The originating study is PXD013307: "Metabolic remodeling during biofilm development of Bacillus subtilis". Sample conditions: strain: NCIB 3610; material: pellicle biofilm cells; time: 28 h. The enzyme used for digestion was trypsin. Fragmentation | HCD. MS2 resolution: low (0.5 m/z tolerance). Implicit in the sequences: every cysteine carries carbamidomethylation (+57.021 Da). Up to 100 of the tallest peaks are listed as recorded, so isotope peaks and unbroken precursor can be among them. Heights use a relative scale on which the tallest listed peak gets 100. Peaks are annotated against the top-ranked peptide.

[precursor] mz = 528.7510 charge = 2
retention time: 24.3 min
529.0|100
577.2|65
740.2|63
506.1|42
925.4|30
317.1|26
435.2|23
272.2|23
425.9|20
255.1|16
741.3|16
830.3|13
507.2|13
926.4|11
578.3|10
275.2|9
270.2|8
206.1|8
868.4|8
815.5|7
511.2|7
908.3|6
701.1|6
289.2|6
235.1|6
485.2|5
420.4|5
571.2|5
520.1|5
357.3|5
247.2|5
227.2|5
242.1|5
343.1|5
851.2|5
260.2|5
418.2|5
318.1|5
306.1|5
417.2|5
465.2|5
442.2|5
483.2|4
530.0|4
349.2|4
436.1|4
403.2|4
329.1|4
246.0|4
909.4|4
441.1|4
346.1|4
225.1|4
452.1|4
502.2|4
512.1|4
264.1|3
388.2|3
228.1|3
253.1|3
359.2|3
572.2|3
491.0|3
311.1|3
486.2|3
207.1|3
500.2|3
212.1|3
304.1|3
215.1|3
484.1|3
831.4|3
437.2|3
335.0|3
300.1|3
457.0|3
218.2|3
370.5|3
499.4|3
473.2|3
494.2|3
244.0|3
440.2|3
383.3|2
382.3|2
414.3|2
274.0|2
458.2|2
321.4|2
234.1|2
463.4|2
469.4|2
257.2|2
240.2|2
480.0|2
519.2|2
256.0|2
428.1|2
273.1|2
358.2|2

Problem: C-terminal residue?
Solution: Arginine [R].

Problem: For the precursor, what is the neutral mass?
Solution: 1055.487 Da, where the mass equals 2 times (m/z − 1.00728).

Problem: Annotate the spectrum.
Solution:
272.2 → y2
435.2 → y3
506.1 → y4
577.2 → y5
740.2 → y6
868.4 → y7
925.4 → y8
317.1 → b3
255.1 → y2-NH3
908.3 → y8-NH3
300.1 → b3-NH3
436.1 → y3 13C
507.2 → y4 13C
578.3 → y5 13C
741.3 → y6 13C
909.4 → y8-NH3 13C
926.4 → y8 13C

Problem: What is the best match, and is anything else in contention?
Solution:
1. MGQYAAYPR (prob. 0.99)

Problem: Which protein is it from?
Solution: Plipastatin synthase subunit B (ppsB, P39846), residues 1490 to 1498.

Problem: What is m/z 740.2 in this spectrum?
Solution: m/z: 740.2 | Ion: y6 | Description: the last 6 residues (YAAYPR), charge 1+

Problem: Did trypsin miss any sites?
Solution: Count: 0.